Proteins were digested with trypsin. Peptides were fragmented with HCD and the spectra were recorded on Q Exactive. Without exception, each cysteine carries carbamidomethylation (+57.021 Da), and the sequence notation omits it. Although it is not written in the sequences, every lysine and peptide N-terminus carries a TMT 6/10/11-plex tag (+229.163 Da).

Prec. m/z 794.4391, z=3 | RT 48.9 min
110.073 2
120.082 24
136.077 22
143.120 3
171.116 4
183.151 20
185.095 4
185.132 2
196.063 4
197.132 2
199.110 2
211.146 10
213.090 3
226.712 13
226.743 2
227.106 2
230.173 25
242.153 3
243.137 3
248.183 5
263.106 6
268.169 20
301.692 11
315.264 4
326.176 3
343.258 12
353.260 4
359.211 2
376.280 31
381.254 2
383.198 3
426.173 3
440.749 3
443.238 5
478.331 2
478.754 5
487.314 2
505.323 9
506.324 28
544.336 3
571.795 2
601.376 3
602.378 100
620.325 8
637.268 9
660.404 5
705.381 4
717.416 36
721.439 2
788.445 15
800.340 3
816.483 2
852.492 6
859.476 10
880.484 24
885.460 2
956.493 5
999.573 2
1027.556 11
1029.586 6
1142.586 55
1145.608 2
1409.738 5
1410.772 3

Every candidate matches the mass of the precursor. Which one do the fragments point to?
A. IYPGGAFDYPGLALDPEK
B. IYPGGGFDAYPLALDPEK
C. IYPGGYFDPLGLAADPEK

Answer: C
Compare the matched b and y ions: 10 for A, 9 for B and 16 for C.

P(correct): 99%
Labelled peaks:
120.082: imm F
136.077: imm Y
143.120: int LG-CO
171.116: int LG
183.151: int PL-CO
185.095: int DP-CO
185.132: int LA
199.110: int PE-CO
211.146: int PL
213.090: int DP
227.106: int PE
230.173: intact tag
242.153: int GLA
263.106: int FD
268.169: int PLG
301.692: y3++
315.264: a1+
326.176: int DPL
343.258: b1+
359.211: y4++
376.280: y1+
381.254: int PLGL
383.198: int DPLG
426.173: int YFD
478.331: a2+
487.314: y2-H2O+
505.323: y2+
506.324: b2+
602.378: y3+
637.268: int PGGYFD
660.404: b4+
717.416: b5+
788.445: y5+
852.492: a6+
859.476: y6+
880.484: b6+
999.573: a7+
1027.556: b7+
1029.586: y8+
1142.586: b8+
1409.738: b11+